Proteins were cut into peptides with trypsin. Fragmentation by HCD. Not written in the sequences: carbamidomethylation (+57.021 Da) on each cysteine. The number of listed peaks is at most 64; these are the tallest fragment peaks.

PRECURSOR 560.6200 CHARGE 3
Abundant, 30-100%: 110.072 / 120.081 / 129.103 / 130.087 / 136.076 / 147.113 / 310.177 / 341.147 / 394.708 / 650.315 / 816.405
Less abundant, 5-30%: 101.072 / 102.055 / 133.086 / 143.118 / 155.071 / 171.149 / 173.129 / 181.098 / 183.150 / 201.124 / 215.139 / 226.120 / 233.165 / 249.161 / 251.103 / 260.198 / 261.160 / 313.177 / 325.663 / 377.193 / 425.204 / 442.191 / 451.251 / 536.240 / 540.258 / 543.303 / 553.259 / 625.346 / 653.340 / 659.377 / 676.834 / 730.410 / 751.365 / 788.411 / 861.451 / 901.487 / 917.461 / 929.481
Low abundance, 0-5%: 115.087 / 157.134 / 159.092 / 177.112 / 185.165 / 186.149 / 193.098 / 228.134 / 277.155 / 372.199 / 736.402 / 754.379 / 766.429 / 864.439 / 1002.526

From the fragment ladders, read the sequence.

The neutral mass calculated from the precursor m/z 560.6200 and charge 3+ is 1678.838 Da.

With water plus a proton (19.018) as the starting point, the y ladder from the C-terminus reads:
y1 147.113: +128.095 = K
y2 310.177: +163.064 = Y
y3 425.204: +115.027 = D
y4 553.259: +128.055 = Q
y5 650.315: +97.056 = P
y6 751.365: +101.050 = T
y7 864.439: +113.074 = L/I
Remainder from the last y ion to MH+: 815.41 = a gap that this step does not resolve

b series | from N-terminus | start H+ (1.007):
b 377.193: +376.186 = a gap that this step does not resolve
b 540.258: +163.065 = Y
b 653.340: +113.082 = L/I
b 816.405: +163.065 = Y
b 929.481: +113.076 = L/I

That gives <376.186>YLYLTPQDYK; these steps do not settle the rest. Mass does not tell L from I, so L stands for either.

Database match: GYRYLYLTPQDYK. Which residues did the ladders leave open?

- GYR: calculated 376.186, observed 376.186
The peptide's calculated mass is 1678.836 Da.

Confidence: very strong, 99%
Interpreted peaks: 136.076 -> imm. Y, 650.315 -> y5, 816.405 -> b6, 147.113 -> y1, 129.103 -> y1-H2O, 310.177 -> y2, 130.087 -> y1-NH3, 341.147 -> int. PQD, 653.340 -> b5, 751.365 -> y6, 929.481 -> b7, 325.663 -> y5²⁺, 425.204 -> y3, 788.411 -> a6, 249.161 -> int. YL-CO, 625.346 -> a5, 540.258 -> b4, 215.139 -> int. LT, 536.240 -> y4-NH3, 553.259 -> y4, 676.834 -> b11-H2O²⁺, 226.120 -> int. PQ, 101.072 -> imm. Q, 442.191 -> int. TPQD, 377.193 -> b3, 277.155 -> int. YL, 864.439 -> y7, 193.098 -> a2